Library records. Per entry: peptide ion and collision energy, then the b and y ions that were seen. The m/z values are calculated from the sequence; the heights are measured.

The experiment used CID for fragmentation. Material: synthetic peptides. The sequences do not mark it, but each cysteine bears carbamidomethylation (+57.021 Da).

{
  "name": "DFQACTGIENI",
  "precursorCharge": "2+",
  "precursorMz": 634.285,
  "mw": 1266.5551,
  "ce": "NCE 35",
  "ms2": [[246.145, 8, "y2"], [263.103, 2, "b2"], [375.187, 13, "y3"], [391.161, 7, "b3"], [462.198, 15, "b4"], [488.271, 7, "y4"], [545.293, 16, "y5"], [622.229, 100, "b5"], [646.341, 27, "y6"], [723.277, 13, "b6"], [780.298, 11, "b7"], [806.371, 20, "y7"], [877.408, 20, "y8"], [893.382, 26, "b8"], [1005.467, 4, "y9"], [1022.425, 17, "b9"], [1136.468, 9, "b10"], [1152.535, 1, "y10"]]
}

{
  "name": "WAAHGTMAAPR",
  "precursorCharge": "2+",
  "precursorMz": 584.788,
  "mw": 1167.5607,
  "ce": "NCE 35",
  "ms2": [[175.119, 2, "y1"], [258.124, 9, "b2"], [262.124, 1, "b5^2+"], [272.172, 8, "y2"], [273.147, 1, "y5^2+"], [329.161, 10, "b3"], [343.209, 9, "y3"], [352.181, 1, "y7^2+"], [378.168, 1, "b7^2+"], [413.687, 1, "b8^2+"], [414.246, 9, "y4"], [420.711, 79, "y8^2+"], [449.205, 1, "b9^2+"], [456.229, 61, "y9^2+"], [466.220, 23, "b4"], [491.748, 27, "y10^2+"], [497.732, 1, "b10^2+"], [523.241, 12, "b5"], [545.286, 14, "y5"], [624.289, 6, "b6"], [646.334, 21, "y6"], [703.356, 100, "y7"], [755.329, 8, "b7"], [826.366, 7, "b8"], [840.414, 33, "y8"], [897.404, 14, "b9"], [911.452, 21, "y9"], [982.489, 3, "y10"], [994.456, 1, "b10"]]
}

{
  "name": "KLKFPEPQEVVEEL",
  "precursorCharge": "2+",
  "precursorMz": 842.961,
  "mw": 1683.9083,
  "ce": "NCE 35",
  "ms2": [[242.186, 1, "b2"], [261.145, 1, "y2"], [370.281, 7, "b3"], [390.187, 4, "y3"], [489.255, 4, "y4"], [517.350, 11, "b4"], [549.303, 6, "b9^2+"], [588.324, 3, "y5"], [598.837, 21, "b10^2+"], [614.402, 4, "b5"], [648.372, 20, "b11^2+"], [712.893, 88, "b12^2+"], [717.367, 2, "y6"], [722.372, 2, "y12^2+"], [743.445, 49, "b6"], [777.414, 100, "b13^2+"], [778.914, 16, "y13^2+"], [845.425, 1, "y7"], [942.478, 38, "y8"], [968.556, 8, "b8"], [1071.520, 2, "y9"], [1097.599, 18, "b9"], [1168.573, 27, "y10"], [1196.667, 34, "b10"], [1295.736, 37, "b11"], [1315.642, 24, "y11"], [1424.778, 8, "b12"], [1443.737, 9, "y12"], [1553.821, 1, "b13"], [1556.821, 3, "y13"]]
}

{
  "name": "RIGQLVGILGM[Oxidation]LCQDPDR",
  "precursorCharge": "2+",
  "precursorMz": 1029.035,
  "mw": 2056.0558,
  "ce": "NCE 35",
  "ms2": [[290.146, 1, "y2"], [327.214, 2, "b3"], [387.199, 100, "y3"], [455.272, 1, "b4"], [502.226, 2, "y4"], [504.322, 2, "b10^2+"], [554.232, 1, "y9^2+"], [568.357, 2, "b5"], [577.839, 1, "b11^2+"], [634.381, 1, "b12^2+"], [667.316, 4, "y11^2+"], [667.425, 4, "b6"], [695.826, 1, "y12^2+"], [714.397, 1, "b13^2+"], [724.446, 2, "b7"], [745.361, 2, "y13^2+"], [778.426, 1, "b14^2+"], [790.315, 1, "y6"], [835.939, 1, "b15^2+"], [837.531, 6, "b8"], [894.443, 3, "y16^2+"], [903.399, 2, "y7"], [941.979, 5, "b17^2+"], [950.615, 5, "b9"], [950.985, 5, "y17^2+"], [1007.636, 10, "b10"], [1050.434, 1, "y8"], [1107.456, 1, "y9"], [1154.671, 3, "b11"], [1220.540, 2, "y10"], [1267.755, 2, "b12"], [1333.624, 1, "y11"], [1390.645, 3, "y12"], [1427.786, 1, "b13"], [1489.714, 1, "y13"], [1555.845, 2, "b14"], [1602.798, 1, "y14"], [1670.872, 94, "b15"], [1730.856, 1, "y15"], [1767.924, 1, "b16"], [1787.878, 1, "y16"], [1882.951, 16, "b17"], [1900.962, 3, "y17"]]
}

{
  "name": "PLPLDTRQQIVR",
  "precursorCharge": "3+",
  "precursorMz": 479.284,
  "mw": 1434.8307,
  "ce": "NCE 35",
  "ms2": [[175.119, 1, "y1"], [211.144, 28, "b2"], [258.169, 1, "y4^2+"], [274.187, 1, "y2"], [308.197, 1, "b3"], [322.198, 1, "y5^2+"], [387.271, 1, "y3"], [400.248, 1, "y6^2+"], [421.281, 1, "b4"], [461.261, 2, "b8^2+"], [508.286, 6, "y8^2+"], [515.330, 1, "y4"], [525.291, 1, "b9^2+"], [536.308, 21, "b5"], [581.833, 1, "b10^2+"], [613.354, 100, "y10^2+"], [631.367, 1, "b11^2+"], [637.356, 1, "b6"], [643.389, 1, "y5"], [669.896, 6, "y11^2+"], [793.457, 1, "b7"], [799.490, 1, "y6"], [900.537, 1, "y7"], [1049.574, 1, "b9"], [1162.658, 1, "b10"], [1225.701, 1, "y10"]]
}

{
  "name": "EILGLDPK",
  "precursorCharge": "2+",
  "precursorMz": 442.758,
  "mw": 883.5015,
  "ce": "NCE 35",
  "ms2": [[147.113, 2, "y1"], [243.134, 6, "b2"], [244.166, 26, "y2"], [265.153, 1, "y5^2+"], [321.695, 16, "y6^2+"], [356.218, 3, "b3"], [359.193, 100, "y3"], [413.239, 2, "b4"], [472.277, 4, "y4"], [526.324, 1, "b5"], [529.298, 34, "y5"], [641.350, 13, "b6"], [642.382, 21, "y6"], [738.403, 2, "b7"], [755.466, 1, "y7"]]
}

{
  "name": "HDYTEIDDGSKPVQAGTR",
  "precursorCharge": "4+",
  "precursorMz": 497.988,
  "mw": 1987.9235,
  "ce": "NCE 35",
  "ms2": [[167.098, 1, "y3^2+"], [175.119, 2, "y1"], [202.616, 1, "y4^2+"], [253.093, 3, "b2"], [259.106, 1, "b4^2+"], [266.646, 5, "y5^2+"], [276.167, 2, "y2"], [286.171, 1, "y8^3+"], [315.182, 7, "y9^3+"], [316.180, 2, "y6^2+"], [323.627, 4, "b5^2+"], [333.188, 19, "y3"], [334.189, 5, "y10^3+"], [364.706, 6, "y7^2+"], [372.532, 8, "y11^3+"], [380.169, 65, "b6^2+"], [404.225, 44, "y4"], [410.874, 76, "y12^3+"], [416.156, 7, "b3"], [421.183, 16, "b11^3+"], [428.754, 16, "y8^2+"], [437.682, 17, "b7^2+"], [448.569, 56, "y13^3+"], [453.533, 12, "b12^3+"], [472.270, 23, "y9^2+"], [486.556, 24, "b13^3+"], [491.583, 18, "y14^3+"], [500.780, 1, "y10^2+"], [517.204, 11, "b4"], [523.707, 34, "b9^2+"], [525.265, 2, "y15^3+"], [529.242, 20, "b14^3+"], [532.284, 7, "y5"], [552.922, 32, "b15^3+"], [558.294, 66, "y11^2+"], [567.223, 8, "b10^2+"], [571.929, 4, "b16^3+"], [579.620, 3, "y16^3+"], [605.611, 5, "b17^3+"], [615.807, 84, "y12^2+"], [631.270, 11, "b11^2+"], [631.352, 11, "y6"], [646.247, 100, "b5"], [672.349, 12, "y13^2+"], [679.797, 2, "b12^2+"], [728.405, 16, "y7"], [729.331, 23, "b13^2+"], [759.331, 36, "b6"], [787.394, 1, "y15^2+"], [793.360, 10, "b14^2+"], [856.500, 6, "y8"], [857.389, 11, "b16^2+"], [874.358, 4, "b7"], [989.385, 1, "b8"], [1046.406, 1, "b9"], [1133.438, 1, "b10"]]
}

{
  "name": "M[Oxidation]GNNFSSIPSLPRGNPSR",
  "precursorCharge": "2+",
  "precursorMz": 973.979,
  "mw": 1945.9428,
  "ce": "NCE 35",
  "ms2": [[319.107, 4, "b3"], [359.204, 35, "y3"], [433.150, 5, "b4"], [473.247, 16, "y4"], [492.273, 6, "y9^2+"], [530.268, 22, "y5"], [540.799, 52, "y10^2+"], [580.218, 25, "b5"], [597.341, 29, "y11^2+"], [640.857, 20, "y12^2+"], [667.250, 24, "b6"], [684.373, 55, "y13^2+"], [686.369, 18, "y6"], [709.348, 7, "b13^2+"], [737.859, 37, "b14^2+"], [754.282, 13, "b7"], [757.907, 24, "y14^2+"], [783.422, 37, "y7"], [794.880, 29, "b15^2+"], [814.929, 18, "y15^2+"], [843.407, 17, "b16^2+"], [867.367, 65, "b8"], [871.950, 58, "y16^2+"], [896.506, 25, "y8"], [900.461, 45, "y17^2+"], [983.538, 8, "y9"], [1051.451, 19, "b10"], [1080.591, 100, "y10"], [1164.535, 17, "b11"], [1193.675, 14, "y11"], [1280.707, 18, "y12"], [1367.739, 13, "y13"], [1417.689, 32, "b13"], [1474.711, 12, "b14"], [1514.807, 4, "y14"], [1588.754, 36, "b15"], [1628.850, 1, "y15"], [1685.806, 23, "b16"], [1772.839, 22, "b17"], [1799.915, 13, "y17"]]
}

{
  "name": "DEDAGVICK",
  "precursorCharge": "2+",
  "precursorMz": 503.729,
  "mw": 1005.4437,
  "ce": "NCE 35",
  "ms2": [[147.113, 3, "y1"], [245.077, 44, "b2"], [260.152, 2, "y4^2+"], [307.143, 23, "y2"], [324.181, 2, "y6^2+"], [360.104, 34, "b3"], [381.694, 2, "y7^2+"], [420.228, 56, "y3"], [431.141, 31, "b4"], [446.216, 12, "y8^2+"], [488.162, 14, "b5"], [519.296, 12, "y4"], [576.317, 74, "y5"], [587.231, 30, "b6"], [647.354, 34, "y6"], [700.315, 15, "b7"], [762.381, 100, "y7"], [860.345, 20, "b8"], [891.424, 1, "y8"]]
}

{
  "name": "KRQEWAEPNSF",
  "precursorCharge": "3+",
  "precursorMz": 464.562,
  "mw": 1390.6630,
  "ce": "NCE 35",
  "ms2": [[143.105, 1, "b2^2+"], [166.086, 24, "y1"], [207.135, 3, "b3^2+"], [253.118, 10, "y2"], [271.656, 1, "b4^2+"], [285.203, 1, "b2"], [364.696, 5, "b5^2+"], [367.161, 1, "y3"], [400.214, 10, "b6^2+"], [413.262, 1, "b3"], [464.735, 5, "b7^2+"], [513.262, 4, "b8^2+"], [542.305, 2, "b4"], [570.283, 51, "b9^2+"], [593.257, 1, "y5"], [613.799, 100, "b10^2+"], [632.291, 1, "y10^2+"], [664.294, 1, "y6"], [728.384, 1, "b5"], [799.421, 1, "b6"], [850.373, 1, "y7"], [928.464, 1, "b7"]]
}

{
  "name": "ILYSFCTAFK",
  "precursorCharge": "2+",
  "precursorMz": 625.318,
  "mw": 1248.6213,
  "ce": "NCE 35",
  "ms2": [[227.175, 22, "b2"], [294.181, 5, "y2"], [365.218, 3, "y3"], [387.186, 1, "y6^2+"], [390.239, 6, "b3"], [430.702, 1, "y7^2+"], [466.266, 4, "y4"], [477.271, 5, "b4"], [512.234, 22, "y8^2+"], [568.776, 2, "y9^2+"], [773.365, 15, "y6"], [784.370, 2, "b6"], [860.397, 29, "y7"], [885.417, 1, "b7"], [956.455, 3, "b8"], [1023.460, 100, "y8"], [1103.523, 4, "b9"], [1136.544, 3, "y9"]]
}

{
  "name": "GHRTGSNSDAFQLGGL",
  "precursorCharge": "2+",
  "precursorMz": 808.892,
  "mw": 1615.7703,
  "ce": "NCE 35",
  "ms2": [[246.145, 1, "y3"], [351.189, 2, "b3"], [359.229, 4, "y4"], [399.186, 1, "b8^2+"], [452.236, 2, "b4"], [487.287, 5, "y5"], [492.218, 3, "b10^2+"], [509.258, 1, "b5"], [565.752, 5, "b11^2+"], [596.290, 2, "b6"], [629.782, 48, "b12^2+"], [634.356, 5, "y6"], [686.324, 100, "b13^2+"], [705.393, 9, "y7"], [710.333, 4, "b7"], [714.834, 55, "b14^2+"], [743.345, 26, "b15^2+"], [780.382, 15, "y15^2+"], [797.365, 2, "b8"], [820.420, 1, "y8"], [907.452, 1, "y9"], [912.392, 16, "b9"], [983.429, 10, "b10"], [1021.495, 2, "y10"], [1108.527, 1, "y11"], [1130.497, 18, "b11"], [1165.548, 1, "y12"], [1258.556, 14, "b12"], [1266.596, 3, "y13"], [1371.640, 1, "b13"], [1422.697, 5, "y14"], [1428.661, 1, "b14"], [1559.756, 1, "y15"]]
}

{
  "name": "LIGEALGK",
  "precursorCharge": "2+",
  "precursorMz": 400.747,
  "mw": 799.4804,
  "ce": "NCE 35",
  "ms2": [[147.113, 1, "y1"], [204.134, 1, "y2"], [227.175, 26, "b2"], [259.153, 1, "y5^2+"], [284.197, 1, "b3"], [317.218, 1, "y3"], [344.205, 1, "y7^2+"], [388.255, 3, "y4"], [413.239, 1, "b4"], [484.277, 1, "b5"], [517.298, 1, "y5"], [574.320, 100, "y6"], [597.361, 1, "b6"], [654.382, 1, "b7"], [687.404, 4, "y7"]]
}

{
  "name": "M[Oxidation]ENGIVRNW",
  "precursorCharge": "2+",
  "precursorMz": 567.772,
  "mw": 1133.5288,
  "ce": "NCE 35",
  "ms2": [[205.097, 10, "y1"], [277.085, 28, "b2"], [319.140, 16, "y2"], [344.200, 1, "y5^2+"], [391.128, 18, "b3"], [408.705, 4, "b7^2+"], [448.150, 9, "b4"], [465.727, 32, "b8^2+"], [475.241, 100, "y3"], [494.254, 2, "y8^2+"], [561.234, 6, "b5"], [574.310, 75, "y4"], [660.302, 30, "b6"], [687.394, 12, "y5"], [744.415, 41, "y6"], [816.403, 33, "b7"], [858.458, 47, "y7"], [930.446, 22, "b8"], [987.501, 2, "y8"]]
}